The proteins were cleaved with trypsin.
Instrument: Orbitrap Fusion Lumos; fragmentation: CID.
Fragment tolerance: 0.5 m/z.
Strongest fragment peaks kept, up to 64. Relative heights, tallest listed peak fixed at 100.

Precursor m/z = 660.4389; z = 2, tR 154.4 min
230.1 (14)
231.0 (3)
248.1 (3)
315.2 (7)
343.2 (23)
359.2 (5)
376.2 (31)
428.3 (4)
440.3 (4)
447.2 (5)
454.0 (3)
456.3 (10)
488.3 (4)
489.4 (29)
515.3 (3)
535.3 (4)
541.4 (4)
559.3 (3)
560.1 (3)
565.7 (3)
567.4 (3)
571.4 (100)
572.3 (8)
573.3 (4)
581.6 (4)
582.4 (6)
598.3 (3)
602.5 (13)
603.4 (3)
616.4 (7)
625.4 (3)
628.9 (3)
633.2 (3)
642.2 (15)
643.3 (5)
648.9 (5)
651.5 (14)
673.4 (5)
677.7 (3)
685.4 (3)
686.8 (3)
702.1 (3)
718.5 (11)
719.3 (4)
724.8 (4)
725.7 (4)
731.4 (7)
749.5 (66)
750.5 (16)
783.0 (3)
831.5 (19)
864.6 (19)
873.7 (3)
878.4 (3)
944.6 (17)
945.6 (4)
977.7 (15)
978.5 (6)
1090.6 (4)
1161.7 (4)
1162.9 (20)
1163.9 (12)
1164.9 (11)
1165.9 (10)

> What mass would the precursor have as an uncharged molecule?
Evaluating 2 × (m/z − 1.00728) gives 1318.863 Da.

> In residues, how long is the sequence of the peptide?
Peptide length = 7 residues.

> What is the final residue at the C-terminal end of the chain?
The residue is lysine (K).

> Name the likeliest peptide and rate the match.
{"[+229.1629]-LLDFILK[+229.1629]": 0.98}

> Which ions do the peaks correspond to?
315.2 -> a1 | 343.2 -> b1 | 359.2 -> y1-NH3 | 376.2 -> y1 | 428.3 -> a2 | 456.3 -> b2 | 489.4 -> y2 | 571.4 -> b3 | 572.3 -> b3 isotope | 602.5 -> y3 | 603.4 -> y3 isotope | 651.5 -> precursor-H2O++ | 718.5 -> b4 | 719.3 -> b4 isotope | 749.5 -> y4 | 750.5 -> y4 isotope | 831.5 -> b5 | 864.6 -> y5 | 944.6 -> b6 | 945.6 -> b6 isotope | 977.7 -> y6 | 978.5 -> y6 isotope

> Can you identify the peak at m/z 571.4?
The peak at m/z 571.4 comes from b3, that is, the first 3 residues (LLD), charge 1+.